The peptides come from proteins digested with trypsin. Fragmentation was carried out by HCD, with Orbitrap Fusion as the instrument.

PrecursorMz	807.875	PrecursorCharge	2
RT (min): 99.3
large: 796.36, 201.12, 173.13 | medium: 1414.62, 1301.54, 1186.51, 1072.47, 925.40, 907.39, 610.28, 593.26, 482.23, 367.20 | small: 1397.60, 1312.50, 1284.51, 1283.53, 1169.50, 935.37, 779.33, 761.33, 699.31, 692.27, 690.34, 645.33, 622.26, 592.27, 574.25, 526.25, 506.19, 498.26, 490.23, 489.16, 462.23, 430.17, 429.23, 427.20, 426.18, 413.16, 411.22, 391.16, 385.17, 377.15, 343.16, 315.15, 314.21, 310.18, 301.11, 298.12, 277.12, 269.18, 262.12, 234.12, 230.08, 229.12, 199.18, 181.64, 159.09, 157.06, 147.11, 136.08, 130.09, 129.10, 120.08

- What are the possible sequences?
  SLLDNFEWQDGYK
How sure: 99%

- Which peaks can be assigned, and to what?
  immonium F 120.08
y1-H2O 129.10
y1-NH3 130.09
immonium Y 136.08
y1 147.11
immonium W 159.09
a2 173.13
b2 201.12
int. LD 229.12
int. DN 230.08
int. NF-CO 234.12
int. NF 262.12
int. FE 277.12
int. QDG 301.11
y2 310.18
b3 314.21
int. WQ 315.15
int. LDN 343.16
y3 367.20
int. DNF 377.15
int. NFE 391.16
b4-H2O 411.22
b4 429.23
int. WQD 430.17
y4 482.23
int. LDNF 490.23
int. DNFE 506.19
b5-NH3 526.25
y5-H2O 592.27
y5-NH3 593.26
y5 610.28
b6 690.34
y6-NH3 779.33
y6 796.36
y7-H2O 907.39
y7 925.40
y8 1072.47
y9-NH3 1169.50
y9 1186.51
y10-H2O 1283.53
y10-NH3 1284.51
y10 1301.54
y11-NH3 1397.60
y11 1414.62

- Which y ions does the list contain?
  y1, y2, y3, y4, y5, y6, y7, y8, y9, y10 and y11.

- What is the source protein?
  Beta-glucosidase 21 (BGLU21, Q9C525), residues 469 to 481; number of other genes with the same peptide: 3.

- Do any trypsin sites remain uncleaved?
  It has none.

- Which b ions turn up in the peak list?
  b2, b3, b4 and b6.